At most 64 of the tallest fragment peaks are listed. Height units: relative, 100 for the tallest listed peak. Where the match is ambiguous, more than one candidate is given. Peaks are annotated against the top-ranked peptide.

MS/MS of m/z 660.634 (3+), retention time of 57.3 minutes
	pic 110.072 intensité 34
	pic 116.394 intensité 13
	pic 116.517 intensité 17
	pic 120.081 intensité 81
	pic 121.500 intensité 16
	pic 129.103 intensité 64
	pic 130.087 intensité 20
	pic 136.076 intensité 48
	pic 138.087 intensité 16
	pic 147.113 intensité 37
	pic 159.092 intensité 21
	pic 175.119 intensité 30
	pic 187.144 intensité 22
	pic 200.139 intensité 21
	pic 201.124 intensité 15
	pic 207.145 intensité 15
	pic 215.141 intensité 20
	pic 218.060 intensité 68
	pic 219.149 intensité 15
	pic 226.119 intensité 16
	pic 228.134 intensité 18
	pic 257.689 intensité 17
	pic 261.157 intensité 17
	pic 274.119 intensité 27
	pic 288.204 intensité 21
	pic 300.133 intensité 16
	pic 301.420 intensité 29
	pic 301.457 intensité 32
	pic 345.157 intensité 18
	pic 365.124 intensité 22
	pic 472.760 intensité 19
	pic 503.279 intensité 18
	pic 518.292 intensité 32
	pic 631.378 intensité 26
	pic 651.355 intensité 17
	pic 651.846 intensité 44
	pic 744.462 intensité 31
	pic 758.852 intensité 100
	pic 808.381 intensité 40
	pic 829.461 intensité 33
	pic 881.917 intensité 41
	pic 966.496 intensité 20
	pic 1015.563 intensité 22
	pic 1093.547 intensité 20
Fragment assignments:
  110.072 imm. H
  120.081 imm. F
  175.119 y1
  218.060 b2
  228.134 AVG internal
  288.204 y2
  365.124 b3
  758.852 y14++
  808.381 y15++
  829.461 y8
  881.917 y16++
  966.496 y9
Best candidate: GC[Carbamidomethyl]FVGFDC[Carbamidomethyl]AHAVGNAELR (fairly confident)
PTMs: carbamidomethylation on C2 and carbamidomethylation on C8 | Calculated monoisotopic mass: 1978.8778 Da | Explained intensity: 40% | Bond coverage: 7 of 17 | Taxon: Danio rerio | Precursor neutral mass: 1978.880 Da | Order not fixed by the main ion series: G1-C2, G5-A9, A11-E16

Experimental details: Biological source: Danio rerio. Sample conditions: material: gastrointestinal tract. Proteolytic enzyme: trypsin. Fragmentation: HCD; instrument: Q Exactive HF.